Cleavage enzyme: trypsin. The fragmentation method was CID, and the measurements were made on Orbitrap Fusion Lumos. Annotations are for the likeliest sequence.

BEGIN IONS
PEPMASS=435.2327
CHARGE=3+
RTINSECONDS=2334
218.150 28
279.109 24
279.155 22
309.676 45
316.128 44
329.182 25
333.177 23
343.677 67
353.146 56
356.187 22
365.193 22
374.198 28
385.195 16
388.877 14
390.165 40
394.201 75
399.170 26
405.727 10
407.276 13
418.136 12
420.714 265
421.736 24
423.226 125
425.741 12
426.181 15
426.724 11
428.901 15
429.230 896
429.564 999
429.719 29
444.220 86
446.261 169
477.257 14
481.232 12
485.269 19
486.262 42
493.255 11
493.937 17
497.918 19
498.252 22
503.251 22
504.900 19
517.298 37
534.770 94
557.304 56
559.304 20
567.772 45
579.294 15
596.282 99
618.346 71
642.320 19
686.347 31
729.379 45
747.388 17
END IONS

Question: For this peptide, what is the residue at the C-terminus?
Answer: It is lysine (K).

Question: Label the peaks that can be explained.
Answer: y2 218.150, b5²⁺ 279.155, y6²⁺ 309.676, y3 333.177, b6²⁺ 343.677, y7-H2O²⁺ 365.193, y7²⁺ 374.198, b7-H2O²⁺ 385.195, b7²⁺ 394.201, b8-H2O²⁺ 420.714, y8-H2O²⁺ 421.736, p-H2O³⁺ 429.230, p-H2O³⁺+i 429.564, b8²⁺ 429.719, b4 444.220, y4 446.261, b9-H2O²⁺ 477.257, b9²⁺ 486.262, y5 517.298, b10-H2O²⁺ 534.770, b5 557.304, b11²⁺ 579.294, y6 618.346, b6 686.347, y7-H2O 729.379, y7 747.388

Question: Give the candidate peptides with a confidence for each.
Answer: RDTALETALN(deam)AK
Confidence in the match: 98%
Close rivals: none found

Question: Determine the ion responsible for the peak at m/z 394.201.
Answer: The ion observed at m/z 394.201 is b7²⁺. It represents the first 7 residues (RDTALET), charge 2+.

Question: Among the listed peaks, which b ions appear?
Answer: b4, b5, b6, b7, b8, b9 and b11.

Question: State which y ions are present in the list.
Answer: y2, y3, y4, y5, y6 and y7.

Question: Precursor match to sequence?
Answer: Theory gives m/z 435.2333; the error is then -1.3 ppm.